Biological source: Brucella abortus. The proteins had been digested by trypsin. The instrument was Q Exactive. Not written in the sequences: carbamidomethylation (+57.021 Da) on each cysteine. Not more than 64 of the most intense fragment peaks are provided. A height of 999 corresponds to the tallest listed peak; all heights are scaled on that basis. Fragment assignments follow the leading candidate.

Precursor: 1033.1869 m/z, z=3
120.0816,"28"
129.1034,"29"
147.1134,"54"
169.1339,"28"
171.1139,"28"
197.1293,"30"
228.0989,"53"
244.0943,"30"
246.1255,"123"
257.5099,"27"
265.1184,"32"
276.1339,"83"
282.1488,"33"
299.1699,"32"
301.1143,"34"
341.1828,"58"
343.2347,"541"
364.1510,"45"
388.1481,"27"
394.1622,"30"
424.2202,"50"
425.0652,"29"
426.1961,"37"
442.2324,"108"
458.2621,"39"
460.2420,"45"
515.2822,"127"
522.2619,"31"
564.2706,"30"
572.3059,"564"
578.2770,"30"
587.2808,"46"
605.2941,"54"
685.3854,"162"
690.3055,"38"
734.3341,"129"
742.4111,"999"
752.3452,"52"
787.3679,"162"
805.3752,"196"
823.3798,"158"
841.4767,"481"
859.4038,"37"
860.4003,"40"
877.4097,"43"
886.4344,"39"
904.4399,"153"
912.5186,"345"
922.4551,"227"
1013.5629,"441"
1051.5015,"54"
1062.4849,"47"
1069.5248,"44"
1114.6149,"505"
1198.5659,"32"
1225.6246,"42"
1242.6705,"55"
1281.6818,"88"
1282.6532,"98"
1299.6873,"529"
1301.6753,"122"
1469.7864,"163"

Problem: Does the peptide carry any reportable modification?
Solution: No modification to report.

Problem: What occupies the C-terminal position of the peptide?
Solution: K (lysine).

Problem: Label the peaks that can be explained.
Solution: 742.4111 (y8), 572.3059 (y6), 343.2347 (y3), 1299.6873 (y14), 1114.6149 (y12), 841.4767 (y9), 1013.5629 (y11), 912.5186 (y10), 922.4551 (b9), 805.3752 (b8-H2O), 1469.7864 (y16), 685.3854 (y7), 823.3798 (b8), 904.4399 (b9-H2O), 734.3341 (b7-H2O), 515.2822 (y5), 442.2324 (b5-H2O), 1282.6532 (y14-NH3), 1281.6818 (y14-H2O), 276.1339 (FQ internal), 341.1828 (b4-H2O), 1242.6705 (y13), 605.2941 (b6-H2O), 147.1134 (y1), 1051.5015 (b10-H2O), 228.0989 (b3-H2O), 752.3452 (b7), 460.2420 (b5), 364.1510 (YEA internal), 1069.5248 (b10), 458.2621 (y4), 301.1143 (NEG internal), 265.1184 (TY internal), 299.1699 (LGQ internal), 394.1622 (TYE internal), 244.0943 (NE internal), 197.1293 (PV internal), 129.1034 (y1-H2O), 120.0816 (imm F), 171.1139 (AV internal), 169.1339 (PV-CO internal), 388.1481 (SNEG internal)

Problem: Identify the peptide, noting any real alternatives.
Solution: SGTLTYEAVFQTSNEGLGQTTAVGIGGDPVK (confident)